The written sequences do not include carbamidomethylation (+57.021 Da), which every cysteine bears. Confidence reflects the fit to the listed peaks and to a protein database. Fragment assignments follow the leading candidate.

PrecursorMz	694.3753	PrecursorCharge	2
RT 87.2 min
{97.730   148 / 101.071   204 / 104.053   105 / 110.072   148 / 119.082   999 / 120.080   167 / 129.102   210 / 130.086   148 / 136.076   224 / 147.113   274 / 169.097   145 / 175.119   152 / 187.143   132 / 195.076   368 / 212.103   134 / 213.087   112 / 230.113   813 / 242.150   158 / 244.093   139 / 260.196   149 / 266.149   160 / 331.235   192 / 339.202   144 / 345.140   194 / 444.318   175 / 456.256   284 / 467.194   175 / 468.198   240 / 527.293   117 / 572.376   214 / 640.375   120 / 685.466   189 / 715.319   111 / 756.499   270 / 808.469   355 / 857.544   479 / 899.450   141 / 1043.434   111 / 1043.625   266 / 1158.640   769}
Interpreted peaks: 147.113 -> y1+, 260.196 -> y2+, 331.235 -> y3+, 444.318 -> y4+, 572.376 -> y5+, 685.466 -> y6+, 756.499 -> y7+, 857.544 -> y8+, 1158.640 -> y11+, 230.113 -> b2+, 345.140 -> b3+, 129.102 -> y1-H2O+, 130.086 -> y1-NH3+, 212.103 -> b2-H2O+, 213.087 -> b2-NH3+, 242.150 -> int(LQ), 244.093 -> int(QD), 101.071 -> imm. Q
Possible peptides:
1. TQDGETALQLAIK, 99%
Formula: C59H102N16O22
Error: +0.4 ppm
Explained intensity: 50%
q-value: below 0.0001
Measured neutral mass: 1386.736 Da

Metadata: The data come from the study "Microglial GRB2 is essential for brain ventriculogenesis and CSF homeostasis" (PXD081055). Sample: Mus musculus. Conditions of this sample: material: whole brain; genotype: microglia-specific Grb2 knockout (Cx3cr1-Cre Grb2 fl/fl); health: hydrocephalus. Peptides were generated by digestion with trypsin. Fragmentation: HCD; instrument: Q Exactive Plus.